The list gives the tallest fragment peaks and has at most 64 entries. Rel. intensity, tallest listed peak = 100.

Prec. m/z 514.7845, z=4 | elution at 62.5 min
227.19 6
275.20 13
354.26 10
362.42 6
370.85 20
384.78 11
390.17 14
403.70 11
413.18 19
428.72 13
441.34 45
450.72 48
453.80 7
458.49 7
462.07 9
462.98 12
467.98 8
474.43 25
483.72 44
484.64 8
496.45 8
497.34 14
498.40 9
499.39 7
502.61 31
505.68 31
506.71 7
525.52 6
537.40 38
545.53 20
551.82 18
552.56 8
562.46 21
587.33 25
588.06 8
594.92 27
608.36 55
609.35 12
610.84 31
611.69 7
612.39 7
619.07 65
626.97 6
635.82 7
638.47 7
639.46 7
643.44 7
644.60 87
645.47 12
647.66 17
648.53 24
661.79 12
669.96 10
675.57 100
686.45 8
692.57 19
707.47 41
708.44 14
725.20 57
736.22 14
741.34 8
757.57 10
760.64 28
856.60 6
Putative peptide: ILKEEKPNHFLVAFDAGK
Estimated confidence: very high, 99%
Modifications: none
Calculated monoisotopic mass: 2055.1153 Da
Error: -3.1 ppm
Bond coverage: 9 of 17
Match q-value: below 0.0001
Species: Staphylococcus aureus
Precursor neutral mass: 2055.109 Da
Stretches of unproven order: K3-K6, P7-H9, A16-K18
Ion assignments:
b2	227.19
y3	275.20
y7++	354.26
y4	390.17
b10+++	413.18
b11+++	450.72
y5	537.40
b9++	545.53
y6	608.36
y6 isotope	609.35
y16+++	610.84
b10++	619.07
b11++	675.57
y7	707.47
y7 isotope	708.44
b12++	725.20
b6	741.34
b13++	760.64

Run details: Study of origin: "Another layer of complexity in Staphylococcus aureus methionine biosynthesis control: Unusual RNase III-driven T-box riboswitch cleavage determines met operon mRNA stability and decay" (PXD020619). Organism of origin: Staphylococcus aureus subsp. aureus str. Newman. Conditions of this sample: strain: Newman; material: cells; medium: chemically defined medium without methionine; treatment: methionine addition after methionine deprivation; dose: 10 mM methionine; time: 240 min after methionine addition; method: Orbitrap Elite, label-free. The peptides come from proteins digested with trypsin. Tandem mass spectra were obtained by CID. Expect fragment mass errors of up to 0.5 m/z.